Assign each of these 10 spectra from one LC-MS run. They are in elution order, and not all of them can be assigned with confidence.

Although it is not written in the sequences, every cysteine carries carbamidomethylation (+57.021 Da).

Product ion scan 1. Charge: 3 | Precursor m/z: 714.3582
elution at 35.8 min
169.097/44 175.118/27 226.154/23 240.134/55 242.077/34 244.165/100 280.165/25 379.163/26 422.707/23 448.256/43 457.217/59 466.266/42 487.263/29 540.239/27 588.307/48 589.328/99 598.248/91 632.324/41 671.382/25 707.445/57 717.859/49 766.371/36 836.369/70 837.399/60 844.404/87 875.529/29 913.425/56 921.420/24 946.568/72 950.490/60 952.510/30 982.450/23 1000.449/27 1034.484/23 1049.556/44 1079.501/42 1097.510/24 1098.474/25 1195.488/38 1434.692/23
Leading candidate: LKPAPTVPAAPSS(+79.97)PDATSEPK, high, 90%
Taxon: Mus musculus
Measured neutral mass: 2140.053 Da
Assignments: 244.165 (y2), 598.248 (y11++), 844.404 (y8), 946.568 (b10), 457.217 (y9-H3PO4++), 707.445 (b7), 913.425 (y9-H3PO4), 240.134 (int(PAA)), 466.266 (int(PAPTV)), 632.324 (y6), 1195.488 (y11), 875.529 (b9), 1000.449 (y10-H3PO4), 1097.510 (y11-H3PO4), 226.154 (y2-H2O), 422.707 (y8++)

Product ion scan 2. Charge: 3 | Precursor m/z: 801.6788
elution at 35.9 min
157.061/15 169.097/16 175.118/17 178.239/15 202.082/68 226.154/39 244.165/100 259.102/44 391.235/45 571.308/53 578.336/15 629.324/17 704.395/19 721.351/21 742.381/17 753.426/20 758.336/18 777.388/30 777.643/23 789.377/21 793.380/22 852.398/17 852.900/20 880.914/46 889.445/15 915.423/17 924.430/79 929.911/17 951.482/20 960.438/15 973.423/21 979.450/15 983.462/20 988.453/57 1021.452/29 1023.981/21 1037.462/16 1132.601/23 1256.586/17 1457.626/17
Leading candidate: NSGAGASGGS(+79.97)GSGEN(+0.98)GRVVSQDFPK, high, 90%
Taxon: Mus musculus
Measured neutral mass: 2402.015 Da
Assignments: 244.165 (y2), 924.430 (y19-H3PO4++), 202.082 (b2), 988.453 (y21-H3PO4++), 880.914 (y18-H3PO4++), 391.235 (y3), 259.102 (b3), 226.154 (y2-H2O), 1132.601 (y10), 973.423 (y19++), 721.351 (y6), 1023.981 (y22-H3PO4++), 789.377 (y15++), 852.900 (y17-H3PO4++ M+1), 929.911 (y18++), 852.398 (y17-H3PO4++), 1037.462 (y21++)

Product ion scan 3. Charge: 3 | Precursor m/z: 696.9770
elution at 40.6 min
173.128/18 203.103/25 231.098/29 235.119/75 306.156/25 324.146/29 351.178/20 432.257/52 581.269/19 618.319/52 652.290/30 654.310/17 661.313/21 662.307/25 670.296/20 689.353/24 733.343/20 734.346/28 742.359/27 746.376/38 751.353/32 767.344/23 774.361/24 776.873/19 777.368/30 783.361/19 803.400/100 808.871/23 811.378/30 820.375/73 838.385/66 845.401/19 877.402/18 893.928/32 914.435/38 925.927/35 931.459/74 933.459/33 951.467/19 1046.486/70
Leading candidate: RMAM(+15.99)GVSALTHSPSSSS(+79.97)ISS, very low, 15%; else RM(+15.99)AMGVSALTHSPSSSS(+79.97)ISS, very low, 10%; else RM(+15.99)AMGVSALTHS(+79.97)PSSSSISS, very low, 10%; else RM(+15.99)AMGVSALTHSPSSSSIS(+79.97)S, very low, 5%; else something unlisted, low, 60%
Measured neutral mass: 2087.909 Da
Assignments (best match): 820.375 (b8), 933.459 (b9), 662.307 (b6), 808.871 (b16++), 733.343 (y8-H3PO4), 783.361 (y16-H2O++)

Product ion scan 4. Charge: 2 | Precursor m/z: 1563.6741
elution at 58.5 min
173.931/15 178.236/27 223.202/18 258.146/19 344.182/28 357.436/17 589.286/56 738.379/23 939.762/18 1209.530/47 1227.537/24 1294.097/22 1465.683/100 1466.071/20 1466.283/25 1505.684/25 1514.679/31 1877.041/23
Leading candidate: TLEVVS(+79.97)PSQSVTGSAGHTPYYQS(+79.97)PTDEK at M+1, very low, 15%; else TLEVVSPSQSVTGSAGHT(+79.97)PYYQS(+79.97)PTDEK at M+1, very low, 10%; else TLEVVSPSQS(+79.97)VTGSAGHTPYYQS(+79.97)PTDEK at M+1, very low, 5%; else TLEVVSPS(+79.97)QSVTGSAGHTPYYQS(+79.97)PTDEK at M+1, very low, 5%; else something unlisted, moderate, 65%
Measured neutral mass: 3125.334 Da (M+1 peak)
Assignments (best match): 589.286 (y5), 1209.530 (y10-H3PO4), 344.182 (b3), 1505.684 (b15-H2O), 258.146 (y2-H2O)

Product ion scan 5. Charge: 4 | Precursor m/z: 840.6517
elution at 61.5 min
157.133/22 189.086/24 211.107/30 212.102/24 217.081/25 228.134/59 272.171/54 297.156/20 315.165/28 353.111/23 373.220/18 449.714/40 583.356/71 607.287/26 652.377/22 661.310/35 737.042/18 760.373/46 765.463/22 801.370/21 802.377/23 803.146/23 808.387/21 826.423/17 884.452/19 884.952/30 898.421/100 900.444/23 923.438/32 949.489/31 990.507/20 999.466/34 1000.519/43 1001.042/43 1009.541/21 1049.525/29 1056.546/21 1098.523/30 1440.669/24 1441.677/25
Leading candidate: none found
Measured neutral mass: 3358.578 Da

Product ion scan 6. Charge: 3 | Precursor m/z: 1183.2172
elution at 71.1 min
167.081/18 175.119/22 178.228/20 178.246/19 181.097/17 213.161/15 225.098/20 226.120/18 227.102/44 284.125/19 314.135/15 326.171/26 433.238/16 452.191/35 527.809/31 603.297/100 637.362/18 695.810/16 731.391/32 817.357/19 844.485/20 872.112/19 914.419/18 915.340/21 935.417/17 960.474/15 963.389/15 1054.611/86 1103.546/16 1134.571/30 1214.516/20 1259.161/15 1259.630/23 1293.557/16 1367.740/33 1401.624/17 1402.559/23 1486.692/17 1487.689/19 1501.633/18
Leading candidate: HSGTS(+79.97)PQASPALLTEEGS(+79.97)PTAPTDPILKPEETK at M+1, low, 40%; else HSGTS(+79.97)PQAS(+79.97)PALLTEEGSPTAPTDPILKPEETK at M+1, very low, 10%; else HSGTS(+79.97)PQASPALLTEEGSPT(+79.97)APTDPILKPEETK at M+1, very low, 10%; else HSGTSPQAS(+79.97)PALLTEEGS(+79.97)PTAPTDPILKPEETK at M+1, very low, 5%; else something unlisted, very low, 35%
Measured neutral mass: 3546.630 Da (M+1 peak)
Assignments (best match): 603.297 (y5), 1054.611 (y9), 227.102 (int(PE)), 452.191 (b5-H3PO4), 1367.740 (y12), 731.391 (y6), 527.809 (y9++), 326.171 (int(DPI)), 915.340 (b9-H2O), 225.098 (b2), 1214.516 (b12), 226.120 (int(PQ)), 314.135 (int(PTD))

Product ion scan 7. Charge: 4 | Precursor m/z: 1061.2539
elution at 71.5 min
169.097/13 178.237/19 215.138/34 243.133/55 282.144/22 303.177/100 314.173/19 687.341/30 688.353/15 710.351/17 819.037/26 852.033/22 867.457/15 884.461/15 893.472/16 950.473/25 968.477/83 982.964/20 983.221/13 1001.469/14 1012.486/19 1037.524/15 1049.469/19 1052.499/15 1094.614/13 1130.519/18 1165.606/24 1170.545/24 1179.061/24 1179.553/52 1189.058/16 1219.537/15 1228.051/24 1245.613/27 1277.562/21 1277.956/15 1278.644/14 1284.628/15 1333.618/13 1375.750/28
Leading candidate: LEAPPSPSLGSGLGSKPLPPYPTEPSS(+79.97)PERS(+79.97)PPSPATDQR at M+1, very low, 20%; else LEAPPSPSLGSGLGSKPLPPYPT(+79.97)EPSSPERS(+79.97)PPSPATDQR at M+1, very low, 15%; else LEAPPSPSLGSGLGSKPLPPYPTEPS(+79.97)SPERS(+79.97)PPSPATDQR at M+1, very low, 10%; else something unlisted, low, 55%
Measured neutral mass: 4240.986 Da (M+1 peak)
Assignments (best match): 303.177 (y2), 968.477 (y9), 243.133 (b2), 215.138 (a2), 687.341 (y6), 950.473 (y9-H2O), 1228.051 (y22-H3PO4++), 282.144 (int(PPS)), 314.173 (b3), 1049.469 (y19-H3PO4++), 710.351 (y13-H3PO4++), 1333.618 (y38+++), 169.097 (int(AP))

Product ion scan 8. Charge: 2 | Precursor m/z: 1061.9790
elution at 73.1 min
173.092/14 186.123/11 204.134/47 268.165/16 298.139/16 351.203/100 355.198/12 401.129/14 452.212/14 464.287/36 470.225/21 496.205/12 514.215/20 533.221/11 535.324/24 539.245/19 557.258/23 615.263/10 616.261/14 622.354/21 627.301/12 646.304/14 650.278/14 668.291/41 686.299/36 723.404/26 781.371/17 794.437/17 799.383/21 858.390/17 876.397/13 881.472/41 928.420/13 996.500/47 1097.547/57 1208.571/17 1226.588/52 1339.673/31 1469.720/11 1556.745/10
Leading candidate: ATLSDS(+79.97)EIETN(+0.98)SATSAIFGK, high, 90%
Taxon: Mus musculus
Measured neutral mass: 2121.943 Da
Assignments: 351.203 (y3), 1097.547 (y11), 1226.588 (y12), 204.134 (y2), 996.500 (y10), 881.472 (y9), 686.299 (b7-H3PO4), 464.287 (y4), 1339.673 (y13), 723.404 (y7), 535.324 (y5), 557.258 (b6-H3PO4), 470.225 (b5-H2O), 622.354 (y6), 799.383 (b8-H3PO4), 794.437 (y8), 1208.571 (y12-H2O), 268.165 (b3-H2O), 173.092 (b2), 928.420 (b9-H3PO4), 355.198 (b4-H2O), 186.123 (y2-H2O)

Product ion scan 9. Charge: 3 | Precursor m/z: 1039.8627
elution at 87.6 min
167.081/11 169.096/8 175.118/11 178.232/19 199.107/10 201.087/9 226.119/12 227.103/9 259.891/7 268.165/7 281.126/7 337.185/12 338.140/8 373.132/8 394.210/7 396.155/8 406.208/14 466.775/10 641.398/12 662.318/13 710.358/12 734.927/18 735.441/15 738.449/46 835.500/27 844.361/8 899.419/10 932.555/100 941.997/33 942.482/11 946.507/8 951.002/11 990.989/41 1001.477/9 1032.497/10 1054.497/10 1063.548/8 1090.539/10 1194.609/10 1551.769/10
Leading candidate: NS(+79.97)PGLGSLVSPHGPHMPPAASIPPPPGLGGIK at M+1, low, 40%; else NSPGLGSLVS(+79.97)PHGPHMPPAASIPPPPGLGGIK at M+1, low, 40%; else NSPGLGS(+79.97)LVSPHGPHMPPAASIPPPPGLGGIK at M+1, very low, 10%
Taxon: Mus musculus
Measured neutral mass: 3116.566 Da (M+1 peak)
Assignments (best match): 932.555 (y10), 738.449 (y8), 835.500 (y9), 734.927 (y16++), 337.185 (int(PPAA)), 710.358 (b15-H3PO4++), 641.398 (y7), 268.165 (int(PGL)), 281.126 (b3-H3PO4)

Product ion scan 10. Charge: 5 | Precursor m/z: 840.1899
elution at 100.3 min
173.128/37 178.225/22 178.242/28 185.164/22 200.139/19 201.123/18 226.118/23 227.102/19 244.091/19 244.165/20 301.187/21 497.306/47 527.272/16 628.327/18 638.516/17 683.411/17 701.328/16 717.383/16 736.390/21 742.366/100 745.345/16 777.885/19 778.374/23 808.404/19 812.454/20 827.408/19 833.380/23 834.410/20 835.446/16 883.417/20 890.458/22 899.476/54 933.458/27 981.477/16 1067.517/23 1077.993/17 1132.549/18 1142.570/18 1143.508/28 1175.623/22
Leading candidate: AVDWIFS(+79.97)HIDDLDAEAAMDISEGRSAAESISESVPVGPK at M+2, very low, 20%; else AVDWIFSHIDDLDAEAAMDISEGRS(+79.97)AAESISESVPVGPK at M+2, very low, 15%; else AVDWIFSHIDDLDAEAAMDIS(+79.97)EGRSAAESISESVPVGPK at M+2, very low, 15%; else AVDWIFSHIDDLDAEAAMDISEGRSAAES(+79.97)ISESVPVGPK at M+2, very low, 10%; else something unlisted, low, 40%
Measured neutral mass: 4195.913 Da (M+2 peak)
Assignments (best match): 899.476 (y9), 497.306 (y5), 301.187 (y3), 812.454 (y8), 244.165 (y2), 683.411 (y7)

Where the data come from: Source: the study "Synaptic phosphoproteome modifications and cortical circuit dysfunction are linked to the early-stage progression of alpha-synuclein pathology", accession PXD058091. Organism: Mus musculus. Mice were injected in the cortex or striatum with mouse alpha-synuclein preformed fibrils (PFFs) or monomeric alpha-synuclein as control to model early synucleinopathy. Phosphoproteomics of sensorimotor cortex homogenates 3 months post-injection compares PFF- versus monomer-injected animals for each injection site. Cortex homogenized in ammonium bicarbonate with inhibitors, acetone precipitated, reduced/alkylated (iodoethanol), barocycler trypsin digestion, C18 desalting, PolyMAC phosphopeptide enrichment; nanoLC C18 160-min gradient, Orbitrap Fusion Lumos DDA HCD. Conditions of this sample: strain: C57; material: sensorimotor cortex homogenate; treatment: alpha-synuclein preformed fibrils; time: 3 months post-injection; extract: phosphopeptide enrichment (PolyMAC). The protein sample was treated with trypsin for digestion. Spectra were recorded on Orbitrap Fusion Lumos using HCD fragmentation.